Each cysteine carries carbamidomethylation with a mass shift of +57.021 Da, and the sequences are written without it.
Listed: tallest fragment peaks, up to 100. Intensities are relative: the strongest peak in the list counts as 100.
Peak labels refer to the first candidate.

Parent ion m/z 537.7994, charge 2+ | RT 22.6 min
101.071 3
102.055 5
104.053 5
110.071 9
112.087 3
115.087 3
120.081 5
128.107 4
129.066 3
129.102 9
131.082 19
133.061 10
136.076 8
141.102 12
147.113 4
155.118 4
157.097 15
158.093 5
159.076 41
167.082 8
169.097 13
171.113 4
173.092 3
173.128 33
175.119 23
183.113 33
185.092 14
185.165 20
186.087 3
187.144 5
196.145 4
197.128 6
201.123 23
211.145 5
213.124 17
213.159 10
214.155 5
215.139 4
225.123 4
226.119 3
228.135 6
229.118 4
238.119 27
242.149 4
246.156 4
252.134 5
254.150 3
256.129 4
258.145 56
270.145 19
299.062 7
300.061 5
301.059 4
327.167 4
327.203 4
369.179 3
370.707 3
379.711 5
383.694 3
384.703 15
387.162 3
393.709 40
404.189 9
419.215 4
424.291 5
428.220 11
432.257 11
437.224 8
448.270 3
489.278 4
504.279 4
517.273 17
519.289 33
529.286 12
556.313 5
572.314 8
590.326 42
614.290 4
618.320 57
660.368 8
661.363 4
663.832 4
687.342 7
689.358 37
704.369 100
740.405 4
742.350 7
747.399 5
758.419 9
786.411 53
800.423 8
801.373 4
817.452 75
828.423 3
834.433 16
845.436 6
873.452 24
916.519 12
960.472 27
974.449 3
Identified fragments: y1 at 175.12; y2 at 246.16; y4 at 432.26; y5 at 519.29; y6 at 590.33; y7 at 704.37; y8 at 817.45; y9 at 916.52; b2 at 159.08; b3 at 258.15; b6 at 556.31; y1-NH3 at 158.09; y6-H2O at 572.31; y7-NH3 at 687.34; y8-NH3 at 800.42; a2 at 131.08; p-NH3²⁺ at 529.29; int(VLN) at 327.20; imm R-NH3 at 112.09
Interpretation: SAVLNASSVAR [0.99]
PTMs: none
Monoisotopic mass: 1073.5829 Da
Mass error: +1.2 ppm
Bonds covered: 8 of 10
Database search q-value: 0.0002
Protein match: Chaperonin GroEL 1 (groEL1, P9WPE9)
Organism: Mycobacterium tuberculosis
Order not fixed by the main ion series: S1-A2, S8-V9

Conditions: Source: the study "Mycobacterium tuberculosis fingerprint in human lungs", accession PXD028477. Species in the dataset: Homo sapiens and Mycobacterium tuberculosis H37Rv. Conditions of this sample: material: exhaled breath condensate; extract: total protein, trypsin digest. The protein sample was treated with trypsin for digestion. Instrument for these spectra: Q Exactive HF-X.